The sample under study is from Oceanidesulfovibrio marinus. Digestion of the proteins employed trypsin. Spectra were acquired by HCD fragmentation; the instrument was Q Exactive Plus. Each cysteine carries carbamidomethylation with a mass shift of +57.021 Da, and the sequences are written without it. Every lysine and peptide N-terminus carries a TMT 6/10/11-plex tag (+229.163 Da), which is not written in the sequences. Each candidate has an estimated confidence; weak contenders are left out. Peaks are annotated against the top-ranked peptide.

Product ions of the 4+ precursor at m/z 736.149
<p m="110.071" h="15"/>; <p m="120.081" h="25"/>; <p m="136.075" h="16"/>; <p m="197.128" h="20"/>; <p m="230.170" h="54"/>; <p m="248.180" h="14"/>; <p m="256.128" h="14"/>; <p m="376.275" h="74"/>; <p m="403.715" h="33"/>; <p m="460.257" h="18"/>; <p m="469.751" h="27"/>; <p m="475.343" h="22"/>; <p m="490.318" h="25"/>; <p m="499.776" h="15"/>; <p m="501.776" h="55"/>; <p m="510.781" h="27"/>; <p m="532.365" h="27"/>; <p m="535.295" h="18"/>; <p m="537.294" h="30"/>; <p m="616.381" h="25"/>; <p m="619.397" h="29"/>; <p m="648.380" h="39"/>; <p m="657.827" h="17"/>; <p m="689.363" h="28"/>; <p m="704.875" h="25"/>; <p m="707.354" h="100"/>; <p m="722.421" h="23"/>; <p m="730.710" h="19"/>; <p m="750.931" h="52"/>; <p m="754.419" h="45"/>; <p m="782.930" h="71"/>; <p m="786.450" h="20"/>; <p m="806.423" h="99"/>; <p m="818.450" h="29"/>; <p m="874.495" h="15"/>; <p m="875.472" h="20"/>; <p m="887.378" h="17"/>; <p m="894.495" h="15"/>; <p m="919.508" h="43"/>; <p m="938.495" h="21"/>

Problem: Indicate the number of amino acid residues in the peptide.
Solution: The peptide has 23 residues.

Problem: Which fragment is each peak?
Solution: 376.275: y1 +K, 490.318: y3 +GG, 938.495: y7, 469.751: y7^2, 648.380: y8^2 +K, 754.419: y10^2 +PD, 782.930: y11^2 +G, 818.450: y12^2 +A, 875.472: y13^2 +N, 707.354: b5, 806.423: b6 +V, 919.508: b7 +L, 874.495: y7-CH4SO, 616.381: y8-CH4SO^2, 722.421: y10-CH4SO^2, 750.931: y11-CH4SO^2, 786.450: y12-CH4SO^2, 120.081: Imm-F, 136.075: Imm-Y, 230.170: cleaved tag

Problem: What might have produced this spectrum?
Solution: AAGYDVLTATNAGPDKPGFM[Oxidation]GGK
ID confidence: 0.99

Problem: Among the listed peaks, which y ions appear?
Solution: y1, y3, y7, y8, y10, y11, y12 and y13.

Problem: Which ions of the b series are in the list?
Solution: b5, b6 and b7.

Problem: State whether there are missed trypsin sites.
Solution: There are none.